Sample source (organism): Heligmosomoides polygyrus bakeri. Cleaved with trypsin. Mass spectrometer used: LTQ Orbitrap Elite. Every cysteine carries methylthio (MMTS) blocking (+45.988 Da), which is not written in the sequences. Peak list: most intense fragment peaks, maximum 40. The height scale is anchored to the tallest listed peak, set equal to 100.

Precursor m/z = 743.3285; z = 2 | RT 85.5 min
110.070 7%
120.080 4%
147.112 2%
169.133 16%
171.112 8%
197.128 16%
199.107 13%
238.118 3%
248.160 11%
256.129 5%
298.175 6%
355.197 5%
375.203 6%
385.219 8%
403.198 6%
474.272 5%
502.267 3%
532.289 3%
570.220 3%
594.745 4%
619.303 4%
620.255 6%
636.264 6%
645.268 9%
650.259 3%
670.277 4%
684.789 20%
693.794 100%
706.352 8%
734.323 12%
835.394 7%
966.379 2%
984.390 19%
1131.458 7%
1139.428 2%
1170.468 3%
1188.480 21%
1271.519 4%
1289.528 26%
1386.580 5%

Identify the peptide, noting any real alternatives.
VPTGFCESSFHTK
Match confidence: secure
Could also be: nothing close

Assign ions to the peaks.
110.070 (imm H), 120.080 (imm F), 147.112 (y1), 169.133 (a2), 171.112 (internal-PT-CO), 197.128 (b2), 199.107 (internal-PT), 238.118 (internal-PTG-H2O), 248.160 (y2), 256.129 (internal-PTG), 298.175 (b3), 355.197 (b4), 385.219 (y3), 403.198 (internal-PTGF), 474.272 (a5), 502.267 (b5), 532.289 (y4), 594.745 (y10^2+), 636.264 (y11-H2O^2+), 645.268 (y11^2+), 670.277 (b12^2+), 684.789 (y12-H2O^2+), 693.794 (y12^2+), 706.352 (y6), 734.323 (parent-H2O^2+), 835.394 (y7), 966.379 (y8-H2O), 984.390 (y8), 1131.458 (y9), 1170.468 (y10-H2O), 1188.480 (y10), 1271.519 (y11-H2O), 1289.528 (y11), 1386.580 (y12)

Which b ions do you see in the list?
b2, b3, b4, b5 and b12.

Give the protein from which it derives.
ShKT domain-containing protein (HPBE_LOCUS25670, A0A183GSK1), residues 42 to 54.

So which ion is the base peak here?
At m/z 693.794: y12^2+, corresponding to the last 12 residues (PTGFCESSFHTK), charge 2+.

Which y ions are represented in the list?
y1, y2, y3, y4, y6, y7, y8, y9, y10, y11 and y12.